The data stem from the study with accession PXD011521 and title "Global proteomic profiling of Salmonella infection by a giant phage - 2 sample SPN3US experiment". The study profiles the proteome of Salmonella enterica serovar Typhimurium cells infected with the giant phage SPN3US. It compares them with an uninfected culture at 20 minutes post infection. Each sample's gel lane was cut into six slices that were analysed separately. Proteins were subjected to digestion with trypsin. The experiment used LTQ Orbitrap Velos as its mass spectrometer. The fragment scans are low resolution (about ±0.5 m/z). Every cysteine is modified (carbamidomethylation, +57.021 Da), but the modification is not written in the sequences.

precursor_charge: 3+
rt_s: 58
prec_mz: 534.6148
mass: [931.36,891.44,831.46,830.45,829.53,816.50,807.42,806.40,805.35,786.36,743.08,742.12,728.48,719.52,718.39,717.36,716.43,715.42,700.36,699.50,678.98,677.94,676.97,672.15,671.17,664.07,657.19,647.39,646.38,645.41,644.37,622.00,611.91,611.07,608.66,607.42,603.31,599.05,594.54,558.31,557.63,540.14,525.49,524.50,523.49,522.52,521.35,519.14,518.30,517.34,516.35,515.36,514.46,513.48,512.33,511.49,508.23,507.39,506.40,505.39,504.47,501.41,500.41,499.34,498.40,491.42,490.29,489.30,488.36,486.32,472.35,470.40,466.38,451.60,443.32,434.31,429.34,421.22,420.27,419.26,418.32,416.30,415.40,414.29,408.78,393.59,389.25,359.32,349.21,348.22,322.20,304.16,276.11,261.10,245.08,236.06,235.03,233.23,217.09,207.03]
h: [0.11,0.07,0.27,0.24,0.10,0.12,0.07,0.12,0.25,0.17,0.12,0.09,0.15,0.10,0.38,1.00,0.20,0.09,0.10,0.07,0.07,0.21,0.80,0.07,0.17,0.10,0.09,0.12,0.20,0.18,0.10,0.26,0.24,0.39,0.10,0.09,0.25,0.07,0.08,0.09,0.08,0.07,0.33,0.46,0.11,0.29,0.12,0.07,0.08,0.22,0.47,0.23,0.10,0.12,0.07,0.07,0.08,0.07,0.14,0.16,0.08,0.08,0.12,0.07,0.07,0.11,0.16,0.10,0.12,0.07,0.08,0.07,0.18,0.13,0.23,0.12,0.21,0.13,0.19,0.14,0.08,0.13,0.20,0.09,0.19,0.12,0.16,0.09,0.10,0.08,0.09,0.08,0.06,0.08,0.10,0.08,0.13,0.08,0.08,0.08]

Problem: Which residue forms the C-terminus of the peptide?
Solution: Lysine [K].

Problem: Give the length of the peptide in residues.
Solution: Length: 15 residues.

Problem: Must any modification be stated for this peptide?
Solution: Nope.

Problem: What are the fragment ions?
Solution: 717.36 y6; 718.39 y6 M+1; 603.31 y5; 443.32 b9++ or a5; 408.78 y7++; 466.38 y8++; 786.36 b8; 389.25 y3; 728.48 b14++; 488.36 y4; 500.41 b10++; 816.50 y7; 931.36 y8; 664.07 b13++; 414.29 b4; 558.31 b6; 607.42 b12++; 470.40 y4-H2O; 276.11 y2

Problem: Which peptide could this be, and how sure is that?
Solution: GKDLGSLDVNDVIEK
How sure: 99%

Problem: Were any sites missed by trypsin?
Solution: 1 missed: after K2.

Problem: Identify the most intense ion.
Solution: The ion observed at m/z 717.36 is y6. It represents the last 6 residues (NDVIEK), charge 1+.

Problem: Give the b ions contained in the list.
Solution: b4, b6, b8, b10, b12, b13 and b14.